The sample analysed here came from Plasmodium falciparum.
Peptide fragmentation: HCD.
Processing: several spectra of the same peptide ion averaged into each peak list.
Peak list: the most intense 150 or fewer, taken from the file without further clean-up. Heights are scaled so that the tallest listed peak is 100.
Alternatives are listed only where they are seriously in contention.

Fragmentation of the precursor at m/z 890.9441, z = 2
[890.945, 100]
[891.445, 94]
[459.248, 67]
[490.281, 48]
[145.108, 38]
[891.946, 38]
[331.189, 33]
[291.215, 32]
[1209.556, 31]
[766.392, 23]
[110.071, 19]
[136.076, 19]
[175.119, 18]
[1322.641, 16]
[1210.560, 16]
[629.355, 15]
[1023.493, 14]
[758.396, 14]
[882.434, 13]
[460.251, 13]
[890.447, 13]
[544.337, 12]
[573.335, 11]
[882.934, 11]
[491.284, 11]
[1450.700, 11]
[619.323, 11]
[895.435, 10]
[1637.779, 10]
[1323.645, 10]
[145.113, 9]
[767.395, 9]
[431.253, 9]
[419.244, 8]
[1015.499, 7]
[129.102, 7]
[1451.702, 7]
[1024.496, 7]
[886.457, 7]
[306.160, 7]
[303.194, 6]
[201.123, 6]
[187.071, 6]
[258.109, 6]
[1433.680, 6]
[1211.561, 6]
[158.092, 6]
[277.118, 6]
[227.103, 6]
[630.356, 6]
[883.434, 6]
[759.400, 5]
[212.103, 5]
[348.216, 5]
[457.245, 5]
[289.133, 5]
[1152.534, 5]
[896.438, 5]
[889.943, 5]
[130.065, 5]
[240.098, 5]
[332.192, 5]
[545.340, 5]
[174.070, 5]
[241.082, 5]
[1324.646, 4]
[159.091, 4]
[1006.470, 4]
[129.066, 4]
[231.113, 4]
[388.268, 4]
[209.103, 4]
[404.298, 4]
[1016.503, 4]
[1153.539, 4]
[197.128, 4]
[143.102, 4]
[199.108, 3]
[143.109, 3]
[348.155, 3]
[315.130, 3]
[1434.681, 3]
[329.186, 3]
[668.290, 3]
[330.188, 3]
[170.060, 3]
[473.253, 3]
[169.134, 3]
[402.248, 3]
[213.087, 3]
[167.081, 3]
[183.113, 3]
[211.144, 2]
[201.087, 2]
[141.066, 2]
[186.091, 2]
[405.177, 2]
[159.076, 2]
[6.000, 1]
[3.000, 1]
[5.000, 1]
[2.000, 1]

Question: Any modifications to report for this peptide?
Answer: Yes, namely an iTRAQ 4-plex tag on the N-terminus.

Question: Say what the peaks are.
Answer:
175.119	y1
306.160	y2
419.244	y3
490.281	y4
619.323	y5
766.392	y6
895.435	y7
1023.493	y8
1152.534	y9
1209.556	y10
1322.641	y11
1450.700	y12
331.189	b1
459.248	b2
629.355	b4
758.396	b5
886.457	b6
1015.499	b7
158.092	y1-NH3
289.133	y2-NH3
473.253	y4-NH3
1006.470	y8-NH3
1433.680	y12-NH3
303.194	a1
431.253	a2
544.337	a3
882.434	precursor-NH3 2+
890.945	precursor 2+
159.076	int(GE-CO)
187.071	int(GE)
201.087	int(EA)
240.098	int(EQ-H2O)
258.109	int(EQ)
277.118	int(EF)
315.130	int(GEQ)
348.155	int(FEA)
405.177	int(QEF)
159.091	immonium W
145.108	whole tag
332.192	b1 M+1
460.251	b2 M+1
491.284	y4 M+1
545.340	a3 M+1
630.356	b4 M+1
759.400	b5 M+1
767.395	y6 M+1
882.934	precursor-NH3 2+ M+1
883.434	precursor-NH3 2+ M+2
891.445	precursor 2+ M+1
891.946	precursor 2+ M+2
896.438	y7 M+1
1016.503	b7 M+1
1024.496	y8 M+1
1153.539	y9 M+1
1210.560	y10 M+1
1211.561	y10 M+2
1323.645	y11 M+1
1324.646	y11 M+2
1434.681	y12-NH3 M+1
1451.702	y12 M+1

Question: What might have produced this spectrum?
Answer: [+144.1021]-WQIGEQEFEALMR
Confidence in the match: 99%

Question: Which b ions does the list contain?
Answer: b1, b2, b4, b5, b6 and b7.

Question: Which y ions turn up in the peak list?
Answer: y1, y2, y3, y4, y5, y6, y7, y8, y9, y10, y11 and y12.

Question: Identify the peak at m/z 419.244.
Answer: Identity of m/z 419.244: y3 - the last 3 residues (LMR), charge 1+.